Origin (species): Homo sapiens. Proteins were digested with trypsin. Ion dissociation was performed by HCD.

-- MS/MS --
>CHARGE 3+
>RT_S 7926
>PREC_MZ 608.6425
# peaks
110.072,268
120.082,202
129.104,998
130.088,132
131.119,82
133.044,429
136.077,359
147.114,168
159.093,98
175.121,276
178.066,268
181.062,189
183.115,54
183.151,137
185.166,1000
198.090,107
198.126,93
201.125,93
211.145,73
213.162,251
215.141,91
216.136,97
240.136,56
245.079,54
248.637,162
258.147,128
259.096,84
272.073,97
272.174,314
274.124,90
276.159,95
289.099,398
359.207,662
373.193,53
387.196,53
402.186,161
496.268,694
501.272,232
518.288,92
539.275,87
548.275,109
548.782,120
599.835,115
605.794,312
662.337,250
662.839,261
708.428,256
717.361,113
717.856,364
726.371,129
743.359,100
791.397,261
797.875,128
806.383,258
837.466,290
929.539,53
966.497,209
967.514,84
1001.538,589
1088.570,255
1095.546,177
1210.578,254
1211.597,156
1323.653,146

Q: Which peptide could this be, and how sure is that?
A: VLC[Carbamidomethyl]QLDEEEVLHSPR - 0.99

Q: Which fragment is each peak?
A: [(175.121, "y1"), (272.174, "y2"), (359.207, "y3"), (496.268, "y4"), (248.637, "y4²⁺"), (708.428, "y6"), (837.466, "y7"), (1095.546, "y9"), (548.275, "y9²⁺"), (1210.578, "y10"), (605.794, "y10²⁺"), (1323.653, "y11"), (662.337, "y11²⁺"), (726.371, "y12²⁺"), (806.383, "y13²⁺"), (213.162, "b2"), (373.193, "b3"), (539.275, "y9-H2O²⁺"), (717.361, "y12-H2O²⁺"), (717.856, "y12-NH3²⁺"), (797.875, "y13-NH3²⁺"), (185.166, "a2"), (245.079, "internal DE"), (259.096, "internal EE"), (274.124, "internal LC[Carbamidomethyl]"), (289.099, "internal C[Carbamidomethyl]Q"), (402.186, "internal LC[Carbamidomethyl]Q"), (110.072, "Imm-H"), (133.044, "Imm-C(cam)"), (548.782, "y9²⁺ M+1"), (662.839, "y11²⁺ M+1")]

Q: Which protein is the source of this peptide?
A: Caspase recruitment domain-containing protein 14 (CARD14, Q9BXL6), residues 48 to 62.

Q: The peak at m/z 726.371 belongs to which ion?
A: m/z 726.371 represents y12²⁺, namely the last 12 residues (QLDEEEVLHSPR), charge 2+.

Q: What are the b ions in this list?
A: b2 and b3.